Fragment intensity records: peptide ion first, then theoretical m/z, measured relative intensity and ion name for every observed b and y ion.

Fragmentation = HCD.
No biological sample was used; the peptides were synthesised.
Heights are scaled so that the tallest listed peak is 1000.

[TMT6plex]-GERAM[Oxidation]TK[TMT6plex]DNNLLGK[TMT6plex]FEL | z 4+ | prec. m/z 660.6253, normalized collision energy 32
455.25; 1000 (b(8) 3+)
531.28; 200 (b(10) 3+)
568.97; 600 (b(11) 3+)
606.67; 600 (b(12) 3+)
822.49; 400 (y(5))
935.58; 200 (y(6))

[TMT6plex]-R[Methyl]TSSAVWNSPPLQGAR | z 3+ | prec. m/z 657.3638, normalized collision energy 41
175.12; 280 (y(1))
246.16; 50 (y(2))
294.69; 20 (b(3) 2+)
303.18; 120 (y(3))
321.19; 160 (y(6) 2+)
338.20; 130 (b(4) 2+)
369.72; 280 (y(7) 2+)
373.72; 340 (b(5) 2+)
400.29; 40 (b(1))
423.26; 370 (b(6) 2+)
431.24; 180 (y(4))
516.30; 230 (b(7) 2+)
544.32; 170 (y(5))
573.32; 340 (b(8) 2+)
616.83; 70 (b(9) 2+)
641.37; 1000 (y(6))
675.40; 70 (b(4))
738.43; 820 (y(7))
746.44; 370 (b(5))
825.46; 340 (y(8))
845.50; 540 (b(6))
939.50; 300 (y(9))
1031.58; 70 (b(7))
1125.58; 110 (y(10))
1145.63; 40 (b(8))

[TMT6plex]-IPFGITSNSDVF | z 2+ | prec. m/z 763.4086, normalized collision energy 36
166.09; 90 (y(1))
265.15; 70 (y(2))
343.25; 930 (b(1))
440.31; 30 (b(2))
587.38; 210 (b(3))
644.40; 1000 (b(4))
757.48; 990 (b(5))
858.53; 420 (b(6))
945.56; 180 (b(7))
1059.60; 70 (b(8))
1146.64; 30 (b(9))
1261.66; 360 (b(10))

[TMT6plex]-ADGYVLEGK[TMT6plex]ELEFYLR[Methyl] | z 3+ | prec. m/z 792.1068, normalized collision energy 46
189.13; 1000 (y(1))
301.21; 280 (b(1))
302.22; 80 (y(2))
371.20; 10 (y(5) 2+)
416.23; 780 (b(2))
465.28; 50 (y(3))
473.26; 470 (b(3))
612.35; 190 (y(4))
636.32; 780 (b(4))
670.89; 10 (y(8) 2+)
696.40; 70 (b(9) 2+)
699.40; 20 (y(9) 2+)
735.39; 410 (b(5))
741.39; 50 (y(5))
760.92; 150 (b(10) 2+)
817.46; 60 (b(11) 2+)
820.47; 50 (y(11) 2+)
848.47; 160 (b(6))
854.48; 90 (y(6))
881.98; 70 (b(12) 2+)
955.52; 20 (b(13) 2+)
977.51; 110 (b(7))
983.52; 30 (y(7))
1034.54; 60 (b(8))
1397.80; 20 (y(9))
1639.93; 20 (y(11))

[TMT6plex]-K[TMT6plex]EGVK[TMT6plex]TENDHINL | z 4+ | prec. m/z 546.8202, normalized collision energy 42
132.10; 20 (y(1))
246.14; 30 (y(2))
294.22; 20 (b(1) 2+)
358.74; 30 (b(2) 2+)
387.25; 20 (b(3) 2+)
410.61; 30 (b(5) 3+)
436.78; 10 (b(4) 2+)
444.29; 20 (b(6) 3+)
487.31; 60 (b(7) 3+)
525.32; 70 (b(8) 3+)
563.66; 1000 (b(9) 3+)
609.35; 50 (b(10) 3+)
787.48; 10 (b(8) 2+)
844.99; 60 (b(9) 2+)

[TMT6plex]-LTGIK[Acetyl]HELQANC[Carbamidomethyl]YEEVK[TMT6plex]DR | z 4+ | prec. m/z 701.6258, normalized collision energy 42
175.12; 840 (y(1))
290.15; 90 (y(2))
324.21; 20 (y(3) 2+)
343.25; 390 (b(1))
373.74; 130 (y(4) 2+)
392.76; 90 (b(5) 2+)
438.26; 120 (y(5) 2+)
444.30; 260 (b(2))
461.29; 420 (b(6) 2+)
501.32; 1000 (b(3))
502.78; 50 (y(6) 2+)
525.81; 530 (b(7) 2+)
582.35; 100 (b(8) 2+)
584.31; 40 (y(7) 2+)
614.41; 900 (b(4))
646.38; 80 (b(9) 2+)
647.40; 80 (y(3))
664.33; 70 (y(8) 2+)
681.90; 20 (b(10) 2+)
721.35; 90 (y(9) 2+)
746.47; 70 (y(4))
756.87; 150 (y(10) 2+)
784.51; 790 (b(5))
820.90; 100 (y(11) 2+)
875.51; 70 (y(5))
877.44; 120 (y(12) 2+)
921.57; 30 (b(6))
941.96; 60 (y(13) 2+)
1004.56; 60 (y(6))
1010.49; 30 (y(14) 2+)
1167.62; 60 (y(7))
1327.65; 30 (y(8))
1441.69; 30 (y(9))
1512.73; 30 (y(10))